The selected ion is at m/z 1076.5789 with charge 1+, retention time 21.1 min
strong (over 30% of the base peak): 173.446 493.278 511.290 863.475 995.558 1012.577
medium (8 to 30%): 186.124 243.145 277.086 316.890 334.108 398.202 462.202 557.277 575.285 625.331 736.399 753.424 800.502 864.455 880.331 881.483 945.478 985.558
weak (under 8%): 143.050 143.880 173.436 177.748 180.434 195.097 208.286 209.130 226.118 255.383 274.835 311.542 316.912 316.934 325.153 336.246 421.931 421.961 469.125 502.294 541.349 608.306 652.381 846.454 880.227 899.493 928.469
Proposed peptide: M(ox)EGKINKQL
Match probability: 0.99
Mods: oxidation on M1; Calculated mass: 1075.5696 Da; Explained intensity: 48%; Cleavages seen: 5 of 8; Taxon: Homo sapiens; Neutral mass: 1075.572 Da; Stretches of unproven order: M1-E2, N6-Q8
Interpreted peaks: b2 (277.086) | b3 (334.108) | b4-CH4SO (398.202) | b4 (462.202) | y4 (502.294) | b5-CH4SO (511.290) | b5-H2O (557.277) | b5 (575.285) | b6-CH4SO (625.331) | b7-CH4SO (753.424) | y7 (800.502) | b8-CH4SO (881.483) | b8-NH3 (928.469) | b8 (945.478) | precursor-CH4SO (1012.577)

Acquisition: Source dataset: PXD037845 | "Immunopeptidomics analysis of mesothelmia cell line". Species sampled: Homo sapiens. The peptides went into the measurement without being digested by a protease. Spectra from Orbitrap Fusion.